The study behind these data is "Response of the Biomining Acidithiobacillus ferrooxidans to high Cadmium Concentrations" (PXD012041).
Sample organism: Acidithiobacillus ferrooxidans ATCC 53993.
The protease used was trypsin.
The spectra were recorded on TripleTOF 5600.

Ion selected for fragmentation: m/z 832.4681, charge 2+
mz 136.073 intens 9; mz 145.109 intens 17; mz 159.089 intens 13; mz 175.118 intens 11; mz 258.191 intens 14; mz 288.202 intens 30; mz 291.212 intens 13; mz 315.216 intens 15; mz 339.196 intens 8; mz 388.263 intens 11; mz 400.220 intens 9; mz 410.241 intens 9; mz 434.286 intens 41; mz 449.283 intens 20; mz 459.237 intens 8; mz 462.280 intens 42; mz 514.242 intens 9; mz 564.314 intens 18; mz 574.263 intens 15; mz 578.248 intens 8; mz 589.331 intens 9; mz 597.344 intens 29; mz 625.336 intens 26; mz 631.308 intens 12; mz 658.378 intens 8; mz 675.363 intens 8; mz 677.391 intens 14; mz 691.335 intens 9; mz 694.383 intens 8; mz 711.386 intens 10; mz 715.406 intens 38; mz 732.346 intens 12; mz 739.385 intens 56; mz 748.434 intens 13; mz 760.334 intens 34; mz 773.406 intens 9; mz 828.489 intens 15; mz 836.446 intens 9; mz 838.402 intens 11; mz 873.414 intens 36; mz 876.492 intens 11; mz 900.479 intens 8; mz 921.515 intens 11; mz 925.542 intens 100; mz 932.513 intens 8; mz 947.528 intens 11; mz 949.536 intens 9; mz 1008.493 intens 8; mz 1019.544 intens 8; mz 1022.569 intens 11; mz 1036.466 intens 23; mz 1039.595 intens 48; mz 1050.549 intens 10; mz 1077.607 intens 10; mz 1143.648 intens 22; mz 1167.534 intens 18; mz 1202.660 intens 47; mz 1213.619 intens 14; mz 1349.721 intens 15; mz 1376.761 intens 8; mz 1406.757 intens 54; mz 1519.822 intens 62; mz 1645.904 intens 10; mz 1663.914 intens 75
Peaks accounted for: {"175.118": "y1", "288.202": "y2", "658.378": "y6", "715.406": "y7", "828.489": "y8", "925.542": "y9", "1039.595": "y10", "1202.660": "y11", "1349.721": "y12", "675.363": "y12²⁺", "1406.757": "y13", "258.191": "b1", "315.216": "b2", "462.280": "b3", "625.336": "b4", "739.385": "b5", "836.446": "b6", "949.536": "b7", "400.220": "y3-NH3", "1022.569": "y10-NH3", "932.513": "b7-NH3", "434.286": "a3", "1663.914": "precursor", "136.073": "Imm-Y", "145.109": "intact tag"}
Candidate: (+144.10)-LGFYNPIGAVAELR, secure, 99%
PTMs: an iTRAQ 4-plex tag on the N-terminus; Chemical formula: C75[13C]3H122N19[15N]O20; Theoretical neutral mass: 1662.9215 Da; Intensity explained: 56%; Cleavages seen: 10 of 13; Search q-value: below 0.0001; Protein match: Small ribosomal subunit protein bS16 (rpsP, B5EPD0); Location: 36-49; Taxon: Acidithiobacillus ferrooxidans; Neutral mass: 1662.922 Da